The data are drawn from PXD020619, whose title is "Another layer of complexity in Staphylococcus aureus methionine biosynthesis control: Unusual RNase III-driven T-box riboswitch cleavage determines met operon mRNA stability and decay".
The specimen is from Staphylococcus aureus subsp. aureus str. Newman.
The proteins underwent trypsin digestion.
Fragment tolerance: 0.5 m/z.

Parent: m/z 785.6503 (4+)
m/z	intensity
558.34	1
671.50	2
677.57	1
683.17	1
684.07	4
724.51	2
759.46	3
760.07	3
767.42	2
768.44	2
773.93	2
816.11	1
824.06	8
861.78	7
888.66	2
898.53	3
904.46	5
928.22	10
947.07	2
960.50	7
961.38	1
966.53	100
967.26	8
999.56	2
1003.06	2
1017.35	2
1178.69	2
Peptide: [Carbamidomethyl]-SVDAQIIGEHGDTELPVWSHANIAGQPLK
Est. probability: 0.75
Alternative assignments: -
Peak assignments: 671.50 b6, 759.46 y14(2+), 824.06 y23(3+), 861.78 y24(3+), 904.46 y25(3+), 928.22 y26(3+), 966.53 y27(3+)